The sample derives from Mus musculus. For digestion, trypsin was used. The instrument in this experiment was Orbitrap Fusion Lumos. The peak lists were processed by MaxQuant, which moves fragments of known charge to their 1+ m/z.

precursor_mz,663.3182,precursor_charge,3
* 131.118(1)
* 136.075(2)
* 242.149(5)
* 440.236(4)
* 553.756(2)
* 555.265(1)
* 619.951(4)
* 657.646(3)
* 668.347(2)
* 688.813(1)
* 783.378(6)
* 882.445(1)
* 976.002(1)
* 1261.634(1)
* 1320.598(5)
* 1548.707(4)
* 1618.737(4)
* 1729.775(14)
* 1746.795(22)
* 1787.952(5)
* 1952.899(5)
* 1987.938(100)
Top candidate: LQQELDDLLVDLDHQR plus a calcium ion in place of two protons (+37.947 Da), site not determined (probable)
From protein: Myosin-9 (Myh9, Q8VDD5)
Residues: 1418-1433
Ion assignments:
- 1987.938: precursor
- 1746.795: y14
- 1729.775: y14-NH3
- 783.378: y6
- 1320.598: b11
- 242.149: b2
- 1548.707: b13
- 1618.737: y13
- 440.236: y3
- 657.646: precursor-NH3^3+
- 668.347: y5
- 555.265: y4
- 882.445: y7
- 688.813: y11^2+